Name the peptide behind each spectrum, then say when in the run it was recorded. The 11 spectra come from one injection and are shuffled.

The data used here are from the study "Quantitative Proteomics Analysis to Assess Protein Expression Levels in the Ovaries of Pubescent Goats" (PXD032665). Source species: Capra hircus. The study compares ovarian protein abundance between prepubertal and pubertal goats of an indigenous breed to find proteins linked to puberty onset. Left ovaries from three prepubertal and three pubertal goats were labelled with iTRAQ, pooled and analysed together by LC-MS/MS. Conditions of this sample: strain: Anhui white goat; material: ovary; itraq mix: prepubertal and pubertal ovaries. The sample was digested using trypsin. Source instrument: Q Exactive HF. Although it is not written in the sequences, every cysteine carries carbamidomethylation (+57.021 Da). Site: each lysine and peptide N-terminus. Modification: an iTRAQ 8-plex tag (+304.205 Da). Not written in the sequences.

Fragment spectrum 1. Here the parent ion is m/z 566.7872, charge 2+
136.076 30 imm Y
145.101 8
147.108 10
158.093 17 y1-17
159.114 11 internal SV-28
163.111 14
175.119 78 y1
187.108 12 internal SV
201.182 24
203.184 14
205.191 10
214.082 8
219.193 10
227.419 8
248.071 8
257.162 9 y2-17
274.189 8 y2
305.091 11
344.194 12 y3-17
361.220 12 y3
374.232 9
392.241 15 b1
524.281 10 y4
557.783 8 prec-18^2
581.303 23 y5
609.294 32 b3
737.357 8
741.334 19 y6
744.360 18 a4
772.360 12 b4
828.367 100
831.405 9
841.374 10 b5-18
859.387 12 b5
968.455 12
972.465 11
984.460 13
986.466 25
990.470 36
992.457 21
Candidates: {"SCGYSVR": 0.99}
RT (min): 21.6

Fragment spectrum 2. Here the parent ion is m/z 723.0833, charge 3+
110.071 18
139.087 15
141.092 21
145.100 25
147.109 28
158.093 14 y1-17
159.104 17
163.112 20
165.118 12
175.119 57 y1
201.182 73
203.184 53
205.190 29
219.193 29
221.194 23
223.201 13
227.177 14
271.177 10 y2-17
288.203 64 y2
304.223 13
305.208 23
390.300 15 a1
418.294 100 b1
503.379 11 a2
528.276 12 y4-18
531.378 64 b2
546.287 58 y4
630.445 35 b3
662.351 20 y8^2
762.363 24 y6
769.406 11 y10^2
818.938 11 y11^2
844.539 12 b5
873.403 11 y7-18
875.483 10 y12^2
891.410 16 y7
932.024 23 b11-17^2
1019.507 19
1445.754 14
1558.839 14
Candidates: {"LLVVDKETDEELR": 0.99}
RT (min): 43.5

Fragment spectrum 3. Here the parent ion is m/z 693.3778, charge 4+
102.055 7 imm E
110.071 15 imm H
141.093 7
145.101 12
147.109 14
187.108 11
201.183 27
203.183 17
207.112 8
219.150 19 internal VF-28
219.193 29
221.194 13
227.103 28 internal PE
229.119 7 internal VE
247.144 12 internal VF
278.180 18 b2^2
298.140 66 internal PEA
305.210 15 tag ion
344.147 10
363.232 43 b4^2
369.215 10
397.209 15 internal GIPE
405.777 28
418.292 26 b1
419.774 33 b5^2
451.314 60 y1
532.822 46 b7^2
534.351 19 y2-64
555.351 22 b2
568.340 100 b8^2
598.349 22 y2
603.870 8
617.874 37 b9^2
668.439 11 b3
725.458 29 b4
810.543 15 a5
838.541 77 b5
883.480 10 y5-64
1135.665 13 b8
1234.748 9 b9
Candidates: {"LHLGIPEAVFVEDVDSFM[Oxidation]K": 0.99}
RT (min): 57.1

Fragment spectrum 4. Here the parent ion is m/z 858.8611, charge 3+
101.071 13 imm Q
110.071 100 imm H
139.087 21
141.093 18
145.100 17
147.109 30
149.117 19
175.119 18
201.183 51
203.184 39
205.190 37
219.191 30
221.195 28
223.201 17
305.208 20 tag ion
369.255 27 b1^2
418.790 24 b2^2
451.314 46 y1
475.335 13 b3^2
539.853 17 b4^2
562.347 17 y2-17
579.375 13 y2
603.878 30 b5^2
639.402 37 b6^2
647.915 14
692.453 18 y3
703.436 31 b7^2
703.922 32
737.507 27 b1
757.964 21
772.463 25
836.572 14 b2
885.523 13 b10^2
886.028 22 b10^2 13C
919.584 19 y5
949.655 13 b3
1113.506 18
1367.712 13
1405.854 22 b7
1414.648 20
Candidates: {"KVIEQAQHINLLQK": 0.99}
RT (min): 40.4

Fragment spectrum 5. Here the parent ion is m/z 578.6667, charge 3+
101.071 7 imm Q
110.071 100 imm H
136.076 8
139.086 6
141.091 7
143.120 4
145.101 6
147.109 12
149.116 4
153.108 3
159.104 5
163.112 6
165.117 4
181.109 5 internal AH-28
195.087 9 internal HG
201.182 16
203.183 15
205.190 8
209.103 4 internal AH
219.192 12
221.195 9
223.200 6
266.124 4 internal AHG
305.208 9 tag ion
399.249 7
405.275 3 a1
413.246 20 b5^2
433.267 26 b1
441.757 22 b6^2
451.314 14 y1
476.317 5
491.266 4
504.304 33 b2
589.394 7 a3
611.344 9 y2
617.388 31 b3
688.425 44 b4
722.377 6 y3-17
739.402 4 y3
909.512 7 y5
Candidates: {"QALAHGLQCK": 0.99}
RT (min): 30.3

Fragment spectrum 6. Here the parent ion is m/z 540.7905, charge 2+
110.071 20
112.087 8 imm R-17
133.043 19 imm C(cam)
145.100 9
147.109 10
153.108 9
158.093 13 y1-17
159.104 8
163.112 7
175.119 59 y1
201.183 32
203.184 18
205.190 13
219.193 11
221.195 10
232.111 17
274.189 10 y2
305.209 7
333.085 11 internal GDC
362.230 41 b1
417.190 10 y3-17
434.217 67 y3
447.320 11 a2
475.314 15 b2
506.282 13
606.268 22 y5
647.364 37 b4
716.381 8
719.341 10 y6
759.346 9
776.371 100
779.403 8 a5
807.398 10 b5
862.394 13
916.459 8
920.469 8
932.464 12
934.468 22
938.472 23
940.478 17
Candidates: {"GIGDCVR": 0.99}
RT (min): 24.8

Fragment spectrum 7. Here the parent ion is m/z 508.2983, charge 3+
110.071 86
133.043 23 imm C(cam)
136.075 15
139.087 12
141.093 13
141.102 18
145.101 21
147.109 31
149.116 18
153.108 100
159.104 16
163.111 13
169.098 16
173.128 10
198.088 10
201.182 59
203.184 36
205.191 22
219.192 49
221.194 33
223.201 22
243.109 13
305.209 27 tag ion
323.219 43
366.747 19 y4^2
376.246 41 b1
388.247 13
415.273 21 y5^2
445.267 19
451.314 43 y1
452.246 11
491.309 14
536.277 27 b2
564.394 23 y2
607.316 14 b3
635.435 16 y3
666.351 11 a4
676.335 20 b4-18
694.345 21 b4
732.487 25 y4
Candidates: {"ACASPPAIK": 0.99}
RT (min): 30.2

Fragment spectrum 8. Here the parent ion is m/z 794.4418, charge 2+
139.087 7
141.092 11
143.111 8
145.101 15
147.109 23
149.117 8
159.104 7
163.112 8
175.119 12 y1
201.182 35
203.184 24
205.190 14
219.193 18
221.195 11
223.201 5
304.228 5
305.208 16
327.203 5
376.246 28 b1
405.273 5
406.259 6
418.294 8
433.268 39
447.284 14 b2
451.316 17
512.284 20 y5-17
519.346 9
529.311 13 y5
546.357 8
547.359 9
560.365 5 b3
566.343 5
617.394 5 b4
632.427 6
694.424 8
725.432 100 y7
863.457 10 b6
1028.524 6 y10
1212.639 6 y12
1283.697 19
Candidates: {"AALGMDPVPGSIR": 0.99}
RT (min): 42.2

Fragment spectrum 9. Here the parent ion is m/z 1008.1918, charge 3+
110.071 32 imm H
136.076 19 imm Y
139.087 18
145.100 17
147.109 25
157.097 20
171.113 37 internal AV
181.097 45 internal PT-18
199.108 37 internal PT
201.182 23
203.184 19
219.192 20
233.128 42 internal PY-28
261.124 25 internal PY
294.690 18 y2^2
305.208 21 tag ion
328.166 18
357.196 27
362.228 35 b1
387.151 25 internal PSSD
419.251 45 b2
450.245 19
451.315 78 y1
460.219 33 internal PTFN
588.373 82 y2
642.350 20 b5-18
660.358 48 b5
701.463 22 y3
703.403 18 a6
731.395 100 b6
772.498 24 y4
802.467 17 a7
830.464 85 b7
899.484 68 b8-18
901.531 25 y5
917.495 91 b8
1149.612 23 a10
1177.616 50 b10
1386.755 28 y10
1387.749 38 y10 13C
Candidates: {"GGPGSAVSPYPTFNPSSDVEALHK": 0.99}
RT (min): 44.1

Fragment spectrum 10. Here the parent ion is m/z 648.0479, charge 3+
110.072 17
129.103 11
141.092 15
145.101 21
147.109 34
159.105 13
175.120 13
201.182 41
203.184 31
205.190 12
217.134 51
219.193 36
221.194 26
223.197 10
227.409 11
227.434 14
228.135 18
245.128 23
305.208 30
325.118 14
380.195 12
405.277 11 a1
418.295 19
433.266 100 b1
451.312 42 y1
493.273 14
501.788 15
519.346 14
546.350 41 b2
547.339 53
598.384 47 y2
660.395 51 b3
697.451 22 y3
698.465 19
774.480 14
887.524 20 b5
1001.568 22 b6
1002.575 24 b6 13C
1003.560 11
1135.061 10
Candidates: {"QININNPFVFK": 0.99}
RT (min): 51.2

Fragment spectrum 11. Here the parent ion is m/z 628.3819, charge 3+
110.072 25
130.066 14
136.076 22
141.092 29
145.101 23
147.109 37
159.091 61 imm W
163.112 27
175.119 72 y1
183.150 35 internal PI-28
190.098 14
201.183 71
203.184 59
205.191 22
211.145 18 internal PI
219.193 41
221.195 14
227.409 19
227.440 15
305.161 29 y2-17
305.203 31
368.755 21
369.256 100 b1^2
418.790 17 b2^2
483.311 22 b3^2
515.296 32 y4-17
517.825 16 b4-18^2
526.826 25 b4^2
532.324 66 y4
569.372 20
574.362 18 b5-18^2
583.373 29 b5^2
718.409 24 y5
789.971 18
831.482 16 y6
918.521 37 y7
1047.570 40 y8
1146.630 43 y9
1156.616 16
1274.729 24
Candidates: {"KVESLWPIFR": 0.99}
RT (min): 51.6